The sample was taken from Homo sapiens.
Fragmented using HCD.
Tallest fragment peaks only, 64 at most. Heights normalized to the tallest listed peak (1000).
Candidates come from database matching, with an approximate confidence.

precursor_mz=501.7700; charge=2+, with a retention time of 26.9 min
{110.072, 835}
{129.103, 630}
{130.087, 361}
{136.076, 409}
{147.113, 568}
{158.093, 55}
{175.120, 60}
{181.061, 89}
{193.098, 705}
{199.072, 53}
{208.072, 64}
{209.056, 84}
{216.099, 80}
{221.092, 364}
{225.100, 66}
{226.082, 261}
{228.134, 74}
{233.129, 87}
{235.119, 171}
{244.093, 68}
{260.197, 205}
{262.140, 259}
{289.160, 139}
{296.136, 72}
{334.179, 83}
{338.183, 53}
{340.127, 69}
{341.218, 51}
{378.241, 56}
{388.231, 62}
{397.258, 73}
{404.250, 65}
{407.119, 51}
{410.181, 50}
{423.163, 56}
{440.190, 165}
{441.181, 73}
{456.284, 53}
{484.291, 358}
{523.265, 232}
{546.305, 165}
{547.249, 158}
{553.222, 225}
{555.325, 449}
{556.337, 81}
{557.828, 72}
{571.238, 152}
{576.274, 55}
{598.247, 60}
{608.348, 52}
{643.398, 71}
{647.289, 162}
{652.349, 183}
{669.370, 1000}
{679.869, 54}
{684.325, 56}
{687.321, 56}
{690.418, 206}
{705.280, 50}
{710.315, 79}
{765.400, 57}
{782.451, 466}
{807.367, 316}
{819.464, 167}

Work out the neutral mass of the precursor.
Using (m/z − 1.00728) × 2, the mass is 1001.525 Da.

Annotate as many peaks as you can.
147.113 → y1
260.197 → y2
397.258 → y3
484.291 → y4
555.325 → y5
669.370 → y6
782.451 → y7
221.092 → b2
334.179 → b3
129.103 → y1-H2O
130.087 → y1-NH3
652.349 → y6-NH3
193.098 → a2
225.100 → internal SH
228.134 → internal IN
296.136 → internal ASH
338.183 → internal SHI
410.181 → internal NASH
110.072 → imm(H)
136.076 → imm(Y)

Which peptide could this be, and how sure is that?
- GYINASHIK, very likely